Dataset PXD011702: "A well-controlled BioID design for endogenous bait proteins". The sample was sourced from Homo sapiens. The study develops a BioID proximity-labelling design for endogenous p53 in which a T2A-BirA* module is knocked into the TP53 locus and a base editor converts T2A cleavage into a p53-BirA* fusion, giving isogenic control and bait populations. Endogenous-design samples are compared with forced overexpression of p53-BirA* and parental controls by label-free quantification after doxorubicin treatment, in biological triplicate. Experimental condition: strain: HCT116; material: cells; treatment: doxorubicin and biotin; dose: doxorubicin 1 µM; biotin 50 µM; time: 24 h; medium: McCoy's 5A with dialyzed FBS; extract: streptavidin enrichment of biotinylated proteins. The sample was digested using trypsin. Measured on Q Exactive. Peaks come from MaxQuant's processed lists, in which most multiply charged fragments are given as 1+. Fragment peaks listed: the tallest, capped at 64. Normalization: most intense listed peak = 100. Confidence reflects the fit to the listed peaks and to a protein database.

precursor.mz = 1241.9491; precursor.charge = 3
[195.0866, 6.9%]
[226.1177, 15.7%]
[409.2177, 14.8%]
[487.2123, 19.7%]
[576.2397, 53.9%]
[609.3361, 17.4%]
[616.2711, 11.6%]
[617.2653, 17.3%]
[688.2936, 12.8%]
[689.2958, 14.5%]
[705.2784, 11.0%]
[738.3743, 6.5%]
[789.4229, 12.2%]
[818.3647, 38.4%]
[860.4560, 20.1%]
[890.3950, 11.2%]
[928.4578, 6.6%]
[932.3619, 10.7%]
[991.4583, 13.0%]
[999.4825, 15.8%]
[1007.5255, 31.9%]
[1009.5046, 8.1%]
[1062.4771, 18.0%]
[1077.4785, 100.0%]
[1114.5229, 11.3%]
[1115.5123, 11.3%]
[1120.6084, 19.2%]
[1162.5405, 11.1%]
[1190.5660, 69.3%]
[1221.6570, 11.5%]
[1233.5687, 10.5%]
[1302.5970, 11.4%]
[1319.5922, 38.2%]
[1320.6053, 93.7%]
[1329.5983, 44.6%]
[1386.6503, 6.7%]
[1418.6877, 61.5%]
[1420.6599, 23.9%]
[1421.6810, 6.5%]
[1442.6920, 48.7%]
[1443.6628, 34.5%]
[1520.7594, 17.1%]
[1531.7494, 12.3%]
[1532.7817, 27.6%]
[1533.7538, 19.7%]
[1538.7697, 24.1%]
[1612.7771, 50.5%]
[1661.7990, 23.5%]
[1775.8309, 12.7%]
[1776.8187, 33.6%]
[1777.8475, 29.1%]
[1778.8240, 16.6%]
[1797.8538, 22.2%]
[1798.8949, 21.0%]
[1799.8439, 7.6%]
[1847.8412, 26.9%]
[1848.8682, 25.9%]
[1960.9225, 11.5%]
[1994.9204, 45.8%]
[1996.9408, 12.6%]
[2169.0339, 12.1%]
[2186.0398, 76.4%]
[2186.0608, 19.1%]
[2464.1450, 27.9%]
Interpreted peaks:
  195.0866 b2
  409.2177 y3
  609.3361 y5
  738.3743 y6
  789.4229 b8
  860.4560 b9
  928.4578 y7
  999.4825 y8
  1007.5255 b10
  1114.5229 y9
  1120.6084 b11
  1221.6570 b12
  1302.5970 y23^2
  1329.5983 y11
  1442.6920 y12
  1520.7594 b15-H2O
  1538.7697 b15
  1612.7771 y14
  1797.8538 y16
  1960.9225 y17
  2169.0339 b21
  2186.0608 y19
Peptide call: GHPLGDIVAFLTSTEPQYGQGILSQDAW[+3.9949]ESLFSR
How sure: 90%
Competing matches: none
Chemical formula: C167H251N43O54
Calculated monoisotopic mass: 3722.8217 Da
Precursor error: +1.0 ppm
Share of listed intensity explained: 28%
Bond coverage: 19 of 33
Protein: Fatty acid synthase (FASN, P49327)
Species: Homo sapiens
Neutral mass: 3722.825 Da
Order not shown by the fragments: G1-H2, P3-V8, S13-E15, P16-Q17, G19-Q20, S24-Q25, S30-L31, F32-R34